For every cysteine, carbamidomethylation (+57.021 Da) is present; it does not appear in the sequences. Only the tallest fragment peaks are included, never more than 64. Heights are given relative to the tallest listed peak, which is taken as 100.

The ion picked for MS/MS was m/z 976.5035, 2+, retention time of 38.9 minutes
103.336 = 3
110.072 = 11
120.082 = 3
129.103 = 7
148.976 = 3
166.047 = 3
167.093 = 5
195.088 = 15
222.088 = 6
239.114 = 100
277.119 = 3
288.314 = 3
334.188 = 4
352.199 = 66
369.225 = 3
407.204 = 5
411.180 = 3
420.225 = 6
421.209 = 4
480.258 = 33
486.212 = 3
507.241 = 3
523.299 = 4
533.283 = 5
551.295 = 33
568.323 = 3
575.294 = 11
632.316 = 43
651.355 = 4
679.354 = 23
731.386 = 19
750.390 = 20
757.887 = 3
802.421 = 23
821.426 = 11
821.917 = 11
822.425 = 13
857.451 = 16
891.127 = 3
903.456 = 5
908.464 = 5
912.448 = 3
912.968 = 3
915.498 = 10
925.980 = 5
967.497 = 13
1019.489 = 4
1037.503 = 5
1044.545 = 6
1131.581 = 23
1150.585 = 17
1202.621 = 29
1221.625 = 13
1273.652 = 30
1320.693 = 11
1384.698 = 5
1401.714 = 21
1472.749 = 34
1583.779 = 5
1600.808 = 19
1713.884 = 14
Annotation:
575.294 y4
632.316 y5
731.386 y6
802.421 y7
915.498 y8
1044.545 y9
1131.581 y10
1202.621 y11
1273.652 y12
1401.714 y13
1472.749 y14
1600.808 y15
1713.884 y16
857.451 y16++
925.980 y17++
239.114 b2
352.199 b3
480.258 b4
551.295 b5
679.354 b6
750.390 b7
821.426 b8
908.464 b9
1037.503 b10
1150.585 b11
1221.625 b12
1320.693 b13
757.887 b15++
821.917 b16++
903.456 b17++
129.103 y1-H2O
420.225 y3-H2O
421.209 y3-NH3
1384.698 y13-NH3
1583.779 y15-NH3
334.188 b3-H2O
533.283 b5-H2O
1019.489 b10-H2O
523.299 a5
651.355 a6
967.497 p-H2O++
167.093 internal GH-CO
195.088 internal GH
486.212 internal GHQY
110.072 Imm-H
822.425 b16++ isotope
Candidate peptides:
1. THLQAQAASEIAVGHQYK | confident
Molecular formula: C85H134N26O27
Error: +0.7 ppm
Explained intensity: 94%
Protein's organism: Homo sapiens
Residues the ladder does not order: none

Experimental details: Source species: Homo sapiens. Sample details: material: kidney tissue; method: LC-MS/MS, Q Exactive HF. The peptides come from proteins digested with trypsin. Method used for fragmentation: HCD.